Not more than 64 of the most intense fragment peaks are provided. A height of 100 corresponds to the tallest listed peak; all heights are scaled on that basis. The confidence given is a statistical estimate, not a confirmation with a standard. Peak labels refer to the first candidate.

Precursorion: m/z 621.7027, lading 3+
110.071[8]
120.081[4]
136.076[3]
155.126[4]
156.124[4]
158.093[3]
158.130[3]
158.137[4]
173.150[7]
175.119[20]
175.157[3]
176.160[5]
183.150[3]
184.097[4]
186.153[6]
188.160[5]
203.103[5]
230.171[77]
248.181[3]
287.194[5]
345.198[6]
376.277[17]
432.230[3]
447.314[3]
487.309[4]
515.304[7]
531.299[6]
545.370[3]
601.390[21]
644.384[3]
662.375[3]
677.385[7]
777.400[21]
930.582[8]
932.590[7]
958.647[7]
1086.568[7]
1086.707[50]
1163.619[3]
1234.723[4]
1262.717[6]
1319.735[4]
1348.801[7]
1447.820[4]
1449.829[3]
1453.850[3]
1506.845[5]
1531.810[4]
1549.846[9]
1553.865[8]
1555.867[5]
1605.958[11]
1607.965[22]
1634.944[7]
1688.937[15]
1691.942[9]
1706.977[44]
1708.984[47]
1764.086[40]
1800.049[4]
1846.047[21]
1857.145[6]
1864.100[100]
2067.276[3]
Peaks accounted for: {"y1": 376.277, "y2": 447.314, "y4": 601.390, "y5": 958.647, "y7": 1086.707, "y9": 1348.801, "b1": 287.194, "b2": 515.304, "b3": 662.375, "b4": 777.400, "b7": 1262.717, "b8": 1319.735, "a2": 487.309, "a7": 1234.723, "imm F": 120.081, "whole tag": 230.171}
Suggested sequence: (+229.16)-GK(+100.02)FDGAK(+229.16)GPAK(+229.16)
Est. probability: 0.90
Also possible: none close
Modifications: a TMT 6/10/11-plex tag on the N-terminus, succinylation on K2, a TMT 6/10/11-plex tag on K7 and a TMT 6/10/11-plex tag on K11 | Elemental formula: C76[13C]12H142N17[15N]3O23 | Monoisotopic mass: 1862.0870 Da | Intensity explained: 32% | Bond coverage: 9 of 10 | Taxon: Homo sapiens | Stretches of unproven order: G5-A6

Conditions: This one is from Homo sapiens. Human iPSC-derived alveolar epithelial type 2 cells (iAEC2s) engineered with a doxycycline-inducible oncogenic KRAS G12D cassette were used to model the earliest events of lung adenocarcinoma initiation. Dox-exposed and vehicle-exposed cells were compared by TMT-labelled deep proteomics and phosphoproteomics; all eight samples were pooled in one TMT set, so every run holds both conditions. Sample details: strain: iPSC line with NKX2-1 GFP and SFTPC tdTomato reporters; material: iPSC-derived alveolar epithelial type 2 cells; genotype: doxycycline-inducible KRAS G12D in AAVS1; extract: whole proteome; tmt mix: doxycycline vs vehicle. The peptides come from proteins digested with trypsin. Tandem mass spectra were obtained on Q Exactive HF-X. Note that fragments of known charge are reported as if singly charged.